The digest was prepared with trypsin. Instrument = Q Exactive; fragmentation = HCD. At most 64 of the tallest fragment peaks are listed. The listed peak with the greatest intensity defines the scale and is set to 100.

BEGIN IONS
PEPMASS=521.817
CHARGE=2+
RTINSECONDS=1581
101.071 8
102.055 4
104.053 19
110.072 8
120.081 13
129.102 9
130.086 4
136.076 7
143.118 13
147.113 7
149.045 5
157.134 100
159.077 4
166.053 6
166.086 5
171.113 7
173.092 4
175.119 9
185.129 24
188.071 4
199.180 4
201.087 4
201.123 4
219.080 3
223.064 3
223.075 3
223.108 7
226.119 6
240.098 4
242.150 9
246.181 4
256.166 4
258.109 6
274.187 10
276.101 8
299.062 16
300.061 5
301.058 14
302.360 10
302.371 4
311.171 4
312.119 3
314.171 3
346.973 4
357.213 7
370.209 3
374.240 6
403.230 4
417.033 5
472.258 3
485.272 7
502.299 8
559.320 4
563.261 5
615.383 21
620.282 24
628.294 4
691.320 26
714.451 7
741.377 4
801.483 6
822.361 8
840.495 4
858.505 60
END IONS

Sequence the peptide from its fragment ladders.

The neutral mass of the precursor (m/z 521.817, 2+) is 1041.619 Da.

The y series goes from the C-terminus, and its starting value is water plus a proton (19.018):
y1 147.113: +128.095 = K
y2 246.181: +99.068 = V
y3 374.240: +128.059 = Q
y4 502.299: +128.059 = Q
y5 615.383: +113.084 = L/I
y6 714.451: +99.068 = V
y7 801.483: +87.032 = S
y8 858.505: +57.022 = G
Gap from the last y ion to MH+: 184.12 = a gap consistent with A + L/I

b ions in order from the N-terminus, measured from a proton (1.007):
b2 185.129: +184.122 = a gap consistent with A + L/I
b3 242.150: +57.021 = G

Together the steps give {184.122}GSVLQQVK, with each open stretch written as its mass. Each L may be isoleucine.

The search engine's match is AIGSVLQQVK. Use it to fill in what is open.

184.122 Da is AI, whose residues add up to 184.121.
Its calculated mass is 1041.618 Da, and the precursor gives 1041.619.

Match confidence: 0.99
Peaks accounted for:
101.071 → Imm-Q
129.102 → y1-H2O
130.086 → y1-NH3
143.118 → int. IG-CO
147.113 → y1
157.134 → a2
171.113 → int. IG
185.129 → b2
242.150 → b3
246.181 → y2
311.171 → b4-H2O
357.213 → y3-NH3
370.209 → int. LQQ
374.240 → y3
485.272 → y4-NH3
502.299 → y4
615.383 → y5
714.451 → y6
801.483 → y7
840.495 → y8-H2O
858.505 → y8